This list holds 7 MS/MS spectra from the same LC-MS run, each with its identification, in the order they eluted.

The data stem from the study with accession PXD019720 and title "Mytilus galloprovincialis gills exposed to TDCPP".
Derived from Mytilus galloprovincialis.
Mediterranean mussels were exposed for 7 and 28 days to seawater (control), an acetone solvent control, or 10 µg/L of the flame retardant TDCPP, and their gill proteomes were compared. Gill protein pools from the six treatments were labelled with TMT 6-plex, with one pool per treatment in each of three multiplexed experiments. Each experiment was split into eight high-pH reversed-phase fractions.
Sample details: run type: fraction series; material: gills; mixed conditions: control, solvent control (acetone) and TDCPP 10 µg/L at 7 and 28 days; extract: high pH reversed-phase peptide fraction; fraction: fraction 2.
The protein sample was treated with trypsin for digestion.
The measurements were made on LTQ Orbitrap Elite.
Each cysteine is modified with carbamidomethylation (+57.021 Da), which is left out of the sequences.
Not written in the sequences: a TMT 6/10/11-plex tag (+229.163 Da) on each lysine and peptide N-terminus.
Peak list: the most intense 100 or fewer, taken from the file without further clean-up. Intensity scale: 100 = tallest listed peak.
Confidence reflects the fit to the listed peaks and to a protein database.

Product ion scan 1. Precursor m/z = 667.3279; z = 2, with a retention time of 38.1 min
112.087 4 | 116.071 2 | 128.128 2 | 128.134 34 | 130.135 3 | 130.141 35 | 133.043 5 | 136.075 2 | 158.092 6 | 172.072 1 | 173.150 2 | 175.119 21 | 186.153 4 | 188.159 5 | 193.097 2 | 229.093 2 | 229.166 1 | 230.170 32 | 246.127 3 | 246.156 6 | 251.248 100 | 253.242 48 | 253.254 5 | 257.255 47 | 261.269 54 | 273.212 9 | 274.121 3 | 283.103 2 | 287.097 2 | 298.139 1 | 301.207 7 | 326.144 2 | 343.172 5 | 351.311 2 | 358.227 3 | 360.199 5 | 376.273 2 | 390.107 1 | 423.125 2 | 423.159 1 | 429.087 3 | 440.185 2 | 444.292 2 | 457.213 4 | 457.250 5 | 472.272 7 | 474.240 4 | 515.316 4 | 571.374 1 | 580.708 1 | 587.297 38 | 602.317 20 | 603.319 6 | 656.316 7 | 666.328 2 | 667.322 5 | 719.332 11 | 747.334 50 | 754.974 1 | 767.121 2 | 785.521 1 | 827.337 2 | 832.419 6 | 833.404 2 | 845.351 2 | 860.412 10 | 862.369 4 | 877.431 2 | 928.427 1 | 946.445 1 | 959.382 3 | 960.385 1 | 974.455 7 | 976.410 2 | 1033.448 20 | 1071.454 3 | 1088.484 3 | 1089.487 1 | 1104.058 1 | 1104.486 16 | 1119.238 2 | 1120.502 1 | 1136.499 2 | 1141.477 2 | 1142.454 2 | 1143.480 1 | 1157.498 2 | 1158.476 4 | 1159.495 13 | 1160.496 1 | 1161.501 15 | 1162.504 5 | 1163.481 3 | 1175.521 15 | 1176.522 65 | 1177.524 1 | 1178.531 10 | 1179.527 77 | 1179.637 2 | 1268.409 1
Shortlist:
* AGNDCLNNAR 99%
Precursor mass error: +0.4 ppm
Matched intensity: 35%
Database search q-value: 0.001
Ions assigned: 112.087 imm R-NH3; 128.128 tag reporter; 128.134 tag reporter; 130.135 tag reporter; 130.141 tag reporter; 133.043 imm C(cam); 158.092 y1-NH3; 175.119 y1; 230.170 whole tag; 246.156 y2; 273.212 a1; 287.097 internal GND; 301.207 b1; 343.172 y3-NH3; 358.227 b2; 360.199 y3; 390.107 internal NDC; 457.213 y4-NH3; 472.272 b3; 474.240 y4; 587.297 b4; 719.332 a5; 747.334 b5; 832.419 a6; 845.351 y7-NH3; 860.412 b6; 974.455 b7; 1033.448 y9

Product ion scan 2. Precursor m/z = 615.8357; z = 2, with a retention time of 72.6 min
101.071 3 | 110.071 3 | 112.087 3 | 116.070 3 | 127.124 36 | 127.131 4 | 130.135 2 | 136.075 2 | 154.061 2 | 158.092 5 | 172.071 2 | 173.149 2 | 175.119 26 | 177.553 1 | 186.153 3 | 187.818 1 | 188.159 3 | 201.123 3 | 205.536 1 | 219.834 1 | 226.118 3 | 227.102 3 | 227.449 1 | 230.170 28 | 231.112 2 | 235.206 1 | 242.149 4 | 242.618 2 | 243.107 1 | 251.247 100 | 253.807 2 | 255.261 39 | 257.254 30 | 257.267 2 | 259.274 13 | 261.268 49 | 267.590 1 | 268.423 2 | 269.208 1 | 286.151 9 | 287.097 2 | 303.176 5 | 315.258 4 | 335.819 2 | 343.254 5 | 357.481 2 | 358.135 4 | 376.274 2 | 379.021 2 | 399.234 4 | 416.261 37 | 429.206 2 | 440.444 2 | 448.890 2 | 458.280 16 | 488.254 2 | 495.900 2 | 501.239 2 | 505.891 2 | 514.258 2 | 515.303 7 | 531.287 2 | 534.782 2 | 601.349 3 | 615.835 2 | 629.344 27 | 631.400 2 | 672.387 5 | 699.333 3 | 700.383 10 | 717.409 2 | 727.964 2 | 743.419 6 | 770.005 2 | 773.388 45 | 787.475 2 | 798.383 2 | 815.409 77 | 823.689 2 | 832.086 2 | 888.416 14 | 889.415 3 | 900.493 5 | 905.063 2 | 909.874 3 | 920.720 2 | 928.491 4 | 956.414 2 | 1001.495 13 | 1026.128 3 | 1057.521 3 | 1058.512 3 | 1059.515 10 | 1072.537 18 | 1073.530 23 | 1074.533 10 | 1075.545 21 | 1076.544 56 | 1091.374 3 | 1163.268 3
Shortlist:
* LDGNADLQR 99%
Precursor mass error: +0.1 ppm
Matched intensity: 44%
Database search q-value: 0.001
Ions assigned: 101.071 imm Q; 112.087 imm R-NH3; 127.124 tag reporter; 127.131 tag reporter; 130.135 tag reporter; 158.092 y1-NH3; 175.119 y1; 230.170 whole tag; 243.107 internal GNA; 286.151 y2-NH3; 287.097 internal DGN; 303.176 y2; 315.258 a1; 343.254 b1; 358.135 internal DGNA; 399.234 y3-NH3; 416.261 y3; 458.280 b2; 514.258 y4-NH3; 515.303 b3; 531.287 y4; 601.349 a4; 615.835 prec^2; 629.344 b4; 672.387 a5; 700.383 b5; 773.388 y7; 798.383 b6-NH3; 815.409 b6; 888.416 y8; 889.415 y8 13C; 900.493 a7; 928.491 b7

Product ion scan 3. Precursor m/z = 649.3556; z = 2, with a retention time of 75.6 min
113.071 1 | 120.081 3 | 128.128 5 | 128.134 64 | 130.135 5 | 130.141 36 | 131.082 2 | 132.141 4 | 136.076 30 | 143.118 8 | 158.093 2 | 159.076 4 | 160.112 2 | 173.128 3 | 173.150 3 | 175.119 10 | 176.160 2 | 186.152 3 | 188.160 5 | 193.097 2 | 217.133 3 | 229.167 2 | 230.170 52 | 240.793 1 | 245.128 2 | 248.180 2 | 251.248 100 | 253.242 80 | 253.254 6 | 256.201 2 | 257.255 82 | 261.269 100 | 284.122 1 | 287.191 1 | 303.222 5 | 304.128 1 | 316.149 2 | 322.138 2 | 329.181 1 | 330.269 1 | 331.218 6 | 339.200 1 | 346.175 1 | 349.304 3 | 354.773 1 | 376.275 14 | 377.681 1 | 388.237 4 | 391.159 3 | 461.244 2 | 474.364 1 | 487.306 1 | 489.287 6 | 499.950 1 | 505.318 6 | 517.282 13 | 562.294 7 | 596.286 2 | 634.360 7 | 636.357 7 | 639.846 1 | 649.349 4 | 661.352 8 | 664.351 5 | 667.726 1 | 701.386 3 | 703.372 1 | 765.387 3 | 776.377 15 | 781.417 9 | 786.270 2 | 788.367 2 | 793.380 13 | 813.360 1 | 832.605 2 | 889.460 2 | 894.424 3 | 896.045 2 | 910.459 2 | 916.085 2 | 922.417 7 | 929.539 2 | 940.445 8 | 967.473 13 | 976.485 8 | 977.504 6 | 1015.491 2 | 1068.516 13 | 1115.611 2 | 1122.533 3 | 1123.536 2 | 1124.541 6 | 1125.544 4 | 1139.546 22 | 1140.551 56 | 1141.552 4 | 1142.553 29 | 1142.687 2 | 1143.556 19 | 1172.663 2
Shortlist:
* TGEFEEK 90%
Precursor mass error: -0.1 ppm
Matched intensity: 26%
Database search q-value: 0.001
Organism: Mytilus galloprovincialis
Ions assigned: 120.081 imm F; 128.128 tag reporter; 128.134 tag reporter; 130.135 tag reporter; 130.141 tag reporter; 230.170 whole tag; 303.222 a1; 331.218 b1; 376.275 y1; 388.237 b2; 487.306 y2-H2O; 489.287 a3; 505.318 y2; 517.282 b3; 634.360 y3; 636.357 a4; 664.351 b4; 781.417 y4; 793.380 b5; 910.459 y5

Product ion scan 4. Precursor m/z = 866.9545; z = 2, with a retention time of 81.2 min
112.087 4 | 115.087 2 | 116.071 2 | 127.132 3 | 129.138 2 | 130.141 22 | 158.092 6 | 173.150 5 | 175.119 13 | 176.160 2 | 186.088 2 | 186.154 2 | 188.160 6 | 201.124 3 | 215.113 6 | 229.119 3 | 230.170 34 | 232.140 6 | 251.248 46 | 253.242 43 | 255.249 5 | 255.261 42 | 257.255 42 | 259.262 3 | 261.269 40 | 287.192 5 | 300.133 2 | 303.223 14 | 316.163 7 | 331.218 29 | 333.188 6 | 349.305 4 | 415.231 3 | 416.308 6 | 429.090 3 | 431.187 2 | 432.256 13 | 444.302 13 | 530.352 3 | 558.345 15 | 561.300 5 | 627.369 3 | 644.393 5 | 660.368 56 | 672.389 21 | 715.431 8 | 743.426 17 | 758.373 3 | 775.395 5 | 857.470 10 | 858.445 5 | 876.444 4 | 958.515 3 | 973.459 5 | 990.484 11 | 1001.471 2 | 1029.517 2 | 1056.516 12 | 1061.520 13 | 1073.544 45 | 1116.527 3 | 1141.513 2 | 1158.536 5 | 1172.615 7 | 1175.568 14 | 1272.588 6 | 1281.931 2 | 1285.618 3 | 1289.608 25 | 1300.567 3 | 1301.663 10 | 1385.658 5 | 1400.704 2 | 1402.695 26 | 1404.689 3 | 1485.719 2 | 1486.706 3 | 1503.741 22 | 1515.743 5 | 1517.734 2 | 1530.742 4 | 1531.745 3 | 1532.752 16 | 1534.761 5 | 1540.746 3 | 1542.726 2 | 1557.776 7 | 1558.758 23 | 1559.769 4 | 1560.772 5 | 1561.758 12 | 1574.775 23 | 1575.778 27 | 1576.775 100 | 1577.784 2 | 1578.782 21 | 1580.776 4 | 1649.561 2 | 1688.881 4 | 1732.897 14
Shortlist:
* TLNNANTDVEVTGR 99%
Precursor mass error: -0.6 ppm
Matched intensity: 49%
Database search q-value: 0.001
Organism: Mytilus galloprovincialis
Ions assigned: 112.087 imm R-NH3; 127.132 tag reporter; 129.138 tag reporter; 130.141 tag reporter; 158.092 y1-NH3; 175.119 y1; 186.088 internal NA; 201.124 internal VT; 215.113 y2-NH3; 229.119 internal VE; 230.170 whole tag; 232.140 y2; 300.133 internal NNA; 303.223 a1; 316.163 y3-NH3; 331.218 b1; 333.188 y3; 415.231 y4-NH3; 416.308 a2; 432.256 y4; 444.302 b2; 530.352 a3; 558.345 b3; 561.300 y5; 644.393 a4; 660.368 y6; 672.389 b4; 715.431 a5; 743.426 b5; 758.373 y7-NH3; 775.395 y7; 857.470 b6; 858.445 prec-NH3^2; 876.444 y8; 958.515 b7; 973.459 y9-NH3; 990.484 y9; 1056.516 b8-NH3; 1061.520 y10; 1073.544 b8; 1158.536 y11-NH3; 1172.615 b9; 1175.568 y11; 1272.588 y12-NH3; 1289.608 y12; 1301.663 b10; 1385.658 y13-NH3; 1402.695 y13; 1732.897 prec

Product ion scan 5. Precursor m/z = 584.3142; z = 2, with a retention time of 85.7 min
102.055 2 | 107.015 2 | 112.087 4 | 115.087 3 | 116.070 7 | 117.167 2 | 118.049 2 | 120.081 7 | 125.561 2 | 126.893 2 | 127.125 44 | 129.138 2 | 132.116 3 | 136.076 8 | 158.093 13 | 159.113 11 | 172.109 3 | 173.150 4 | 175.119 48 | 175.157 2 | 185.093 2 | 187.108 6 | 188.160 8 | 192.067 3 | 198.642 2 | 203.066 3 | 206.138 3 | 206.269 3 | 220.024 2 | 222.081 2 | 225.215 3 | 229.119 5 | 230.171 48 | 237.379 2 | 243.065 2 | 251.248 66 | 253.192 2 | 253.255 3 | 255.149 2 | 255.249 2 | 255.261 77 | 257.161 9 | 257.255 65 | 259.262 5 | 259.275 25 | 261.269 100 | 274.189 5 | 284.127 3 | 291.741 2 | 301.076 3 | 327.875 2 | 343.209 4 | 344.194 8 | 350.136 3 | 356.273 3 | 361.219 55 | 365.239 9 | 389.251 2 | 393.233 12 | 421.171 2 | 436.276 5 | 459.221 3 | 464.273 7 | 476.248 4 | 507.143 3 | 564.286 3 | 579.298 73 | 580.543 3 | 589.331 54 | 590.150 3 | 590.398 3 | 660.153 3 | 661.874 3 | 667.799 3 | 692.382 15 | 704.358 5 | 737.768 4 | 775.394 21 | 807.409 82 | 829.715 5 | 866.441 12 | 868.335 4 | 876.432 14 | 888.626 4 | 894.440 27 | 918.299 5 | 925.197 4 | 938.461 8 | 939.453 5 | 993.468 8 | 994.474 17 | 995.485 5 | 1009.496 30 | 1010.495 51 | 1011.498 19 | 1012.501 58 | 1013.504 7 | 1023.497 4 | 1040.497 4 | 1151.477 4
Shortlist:
* YADIDSVR 99%
Precursor mass error: +0.3 ppm
Matched intensity: 45%
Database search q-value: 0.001
Organism: Mytilus galloprovincialis
Ions assigned: 112.087 imm R-NH3; 127.125 tag reporter; 129.138 tag reporter; 136.076 imm Y; 158.093 y1-NH3; 175.119 y1; 230.171 whole tag; 257.161 y2-NH3; 274.189 y2; 343.209 y3-H2O; 344.194 y3-NH3; 361.219 y3; 365.239 a1; 393.233 b1; 436.276 a2; 459.221 y4-NH3; 464.273 b2; 476.248 y4; 579.298 b3; 589.331 y5; 692.382 b4; 704.358 y6; 775.394 y7; 807.409 b5; 866.441 a6; 876.432 b6-H2O; 894.440 b6

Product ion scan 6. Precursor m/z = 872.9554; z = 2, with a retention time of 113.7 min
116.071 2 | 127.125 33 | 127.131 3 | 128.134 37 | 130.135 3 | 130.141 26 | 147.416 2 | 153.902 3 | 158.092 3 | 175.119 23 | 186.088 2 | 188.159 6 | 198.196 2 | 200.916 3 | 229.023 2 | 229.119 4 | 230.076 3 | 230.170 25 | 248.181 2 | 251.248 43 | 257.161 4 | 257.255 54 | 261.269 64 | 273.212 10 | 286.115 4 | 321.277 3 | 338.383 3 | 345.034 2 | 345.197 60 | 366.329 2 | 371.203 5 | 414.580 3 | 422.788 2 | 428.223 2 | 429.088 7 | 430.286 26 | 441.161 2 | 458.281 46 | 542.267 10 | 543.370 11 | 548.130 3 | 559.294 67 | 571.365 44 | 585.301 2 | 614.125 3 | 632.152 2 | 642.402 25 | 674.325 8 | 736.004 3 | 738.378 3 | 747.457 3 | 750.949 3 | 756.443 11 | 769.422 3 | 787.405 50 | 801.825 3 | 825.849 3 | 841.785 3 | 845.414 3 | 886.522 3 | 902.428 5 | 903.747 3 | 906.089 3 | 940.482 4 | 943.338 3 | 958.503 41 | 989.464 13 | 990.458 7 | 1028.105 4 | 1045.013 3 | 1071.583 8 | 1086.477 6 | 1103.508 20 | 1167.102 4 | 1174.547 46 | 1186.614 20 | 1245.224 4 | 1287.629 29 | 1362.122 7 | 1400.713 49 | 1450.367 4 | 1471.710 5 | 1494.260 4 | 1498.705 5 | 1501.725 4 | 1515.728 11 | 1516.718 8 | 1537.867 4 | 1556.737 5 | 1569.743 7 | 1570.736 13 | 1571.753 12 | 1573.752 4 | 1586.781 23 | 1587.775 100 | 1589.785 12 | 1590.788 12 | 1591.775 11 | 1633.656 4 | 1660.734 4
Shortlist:
* DLLANSDIDNGNVR 99%
Precursor mass error: +0.5 ppm
Matched intensity: 59%
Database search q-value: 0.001
Organism: Mytilus galloprovincialis
Ions assigned: 127.125 tag reporter; 127.131 tag reporter; 128.134 tag reporter; 130.135 tag reporter; 130.141 tag reporter; 158.092 y1-NH3; 175.119 y1; 186.088 internal AN; 229.119 internal DI; 230.076 internal DN; 230.170 whole tag; 257.161 y2-NH3; 286.115 internal NGN; 345.197 b1; 371.203 y3-NH3; 428.223 y4-NH3; 430.286 a2; 458.281 b2; 542.267 y5-NH3; 543.370 a3; 559.294 y5; 571.365 b3; 642.402 b4; 674.325 y6; 756.443 b5; 787.405 y7; 902.428 y8; 958.503 b7; 989.464 y9; 1071.583 b8; 1086.477 y10-NH3; 1103.508 y10; 1174.547 y11; 1186.614 b9; 1287.629 y12; 1400.713 y13; 1471.710 b12

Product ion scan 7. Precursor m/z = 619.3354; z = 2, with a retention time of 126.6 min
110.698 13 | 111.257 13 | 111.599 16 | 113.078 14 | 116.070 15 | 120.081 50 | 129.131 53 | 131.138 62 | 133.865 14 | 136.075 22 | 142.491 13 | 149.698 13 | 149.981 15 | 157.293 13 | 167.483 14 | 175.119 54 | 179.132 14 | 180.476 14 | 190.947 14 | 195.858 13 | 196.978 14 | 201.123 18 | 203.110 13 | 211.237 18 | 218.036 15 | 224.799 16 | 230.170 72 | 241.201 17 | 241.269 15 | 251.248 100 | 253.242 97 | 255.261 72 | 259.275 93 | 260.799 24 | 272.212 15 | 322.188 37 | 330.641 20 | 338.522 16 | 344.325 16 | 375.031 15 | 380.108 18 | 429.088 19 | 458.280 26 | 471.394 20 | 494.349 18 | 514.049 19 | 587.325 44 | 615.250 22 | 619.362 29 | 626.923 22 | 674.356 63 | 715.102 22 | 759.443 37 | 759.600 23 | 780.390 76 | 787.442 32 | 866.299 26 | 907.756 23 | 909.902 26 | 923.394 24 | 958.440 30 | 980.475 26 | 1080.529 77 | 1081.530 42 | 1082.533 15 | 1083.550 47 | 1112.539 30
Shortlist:
* LDESLEFR 98%
Precursor mass error: +0.8 ppm
Matched intensity: 30%
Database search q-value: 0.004
Ions assigned: 120.081 imm F; 129.131 tag reporter; 131.138 tag reporter; 175.119 y1; 230.170 whole tag; 322.188 y2; 458.280 b2; 587.325 b3; 674.356 b4; 759.443 a5; 780.390 y6; 787.442 b5